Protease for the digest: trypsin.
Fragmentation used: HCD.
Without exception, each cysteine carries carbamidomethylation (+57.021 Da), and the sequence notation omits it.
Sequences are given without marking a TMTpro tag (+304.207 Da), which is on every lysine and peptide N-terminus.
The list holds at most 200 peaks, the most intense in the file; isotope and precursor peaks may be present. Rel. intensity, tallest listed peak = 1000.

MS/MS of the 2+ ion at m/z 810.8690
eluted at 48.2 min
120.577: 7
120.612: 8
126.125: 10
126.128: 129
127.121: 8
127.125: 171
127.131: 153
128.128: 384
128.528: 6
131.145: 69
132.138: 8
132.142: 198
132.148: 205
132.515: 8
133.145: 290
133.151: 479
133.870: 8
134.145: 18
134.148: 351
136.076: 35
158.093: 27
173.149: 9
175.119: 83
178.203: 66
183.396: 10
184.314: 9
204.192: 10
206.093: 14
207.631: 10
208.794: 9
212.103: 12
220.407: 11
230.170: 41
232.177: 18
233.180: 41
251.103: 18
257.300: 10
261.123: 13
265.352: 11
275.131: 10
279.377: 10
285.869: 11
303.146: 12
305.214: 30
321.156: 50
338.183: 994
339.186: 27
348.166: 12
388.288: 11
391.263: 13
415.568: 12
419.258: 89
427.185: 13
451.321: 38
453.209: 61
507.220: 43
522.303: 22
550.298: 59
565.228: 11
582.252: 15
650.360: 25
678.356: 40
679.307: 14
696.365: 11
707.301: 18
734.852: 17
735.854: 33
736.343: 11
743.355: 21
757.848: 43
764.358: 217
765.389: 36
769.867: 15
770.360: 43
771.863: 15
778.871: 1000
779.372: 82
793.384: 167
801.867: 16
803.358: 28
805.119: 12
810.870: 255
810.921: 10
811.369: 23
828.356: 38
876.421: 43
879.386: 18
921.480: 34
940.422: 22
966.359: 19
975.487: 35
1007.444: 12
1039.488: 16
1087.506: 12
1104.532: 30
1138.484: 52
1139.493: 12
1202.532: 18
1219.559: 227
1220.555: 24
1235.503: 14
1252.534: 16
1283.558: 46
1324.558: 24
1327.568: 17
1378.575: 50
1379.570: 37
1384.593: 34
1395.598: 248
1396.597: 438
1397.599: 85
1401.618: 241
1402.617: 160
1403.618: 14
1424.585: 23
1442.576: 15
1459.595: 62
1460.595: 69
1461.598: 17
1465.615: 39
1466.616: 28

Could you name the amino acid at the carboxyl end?
R (arginine).

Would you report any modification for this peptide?
Yes, this peptide has oxidation on M5.

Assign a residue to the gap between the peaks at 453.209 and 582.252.
The observed gap, 129.043, agrees with the residue mass of glutamate (E), 129.043.

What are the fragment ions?
175.12 y1 +R | 338.18 y2 +Y | 453.21 y3 +D | 582.25 y4 +E | 828.36 y6 +M[Oxidation]V | 419.26 b1 +N | 550.30 b2 +M | 678.36 b3 +Q | 793.38 b4 +D | 940.42 b5 +M[Oxidation] | 1039.49 b6 +V | 1283.56 b8 +ED | 158.09 y1-NH3 | 321.16 y2-NH3 | 565.23 y4-NH3 | 764.36 y6-CH4SO | 879.39 y7-CH4SO | 1007.44 y8-CH4SO | 1138.48 y9-CH4SO | 876.42 b5-CH4SO | 975.49 b6-CH4SO | 1104.53 b7-CH4SO | 1219.56 b8-CH4SO | 391.26 a1 | 522.30 a2 | 650.36 a3 | 765.39 a4 | 778.87 parent-CH4SO 2+ | 801.87 parent-H2O 2+ | 810.87 parent 2+ | 136.08 Imm-Y | 305.21 intact tag | 126.13 tag reporter | 126.13 tag reporter | 127.12 tag reporter | 127.13 tag reporter | 127.13 tag reporter | 128.13 tag reporter | 131.15 tag reporter | 132.14 tag reporter | 132.14 tag reporter | 132.15 tag reporter | 133.15 tag reporter | 133.15 tag reporter | 134.15 tag reporter | 134.15 tag reporter | 339.19 y2 isotope | 779.37 parent-CH4SO 2+ isotope | 811.37 parent 2+ isotope | 1139.49 y9-CH4SO isotope | 1220.56 b8-CH4SO isotope

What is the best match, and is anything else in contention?
- NMQDM[Oxidation]VEDYR (confidence 99%)

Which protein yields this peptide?
Keratin, type II cytoskeletal 1 (KRT1, P04264, Homo sapiens), residues 258 to 267.

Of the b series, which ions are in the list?
b1, b2, b3, b4, b5, b6 and b8.

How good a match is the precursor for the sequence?
Against the calculated m/z of 810.8695, the error is -0.6 ppm.

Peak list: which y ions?
y1, y2, y3, y4 and y6.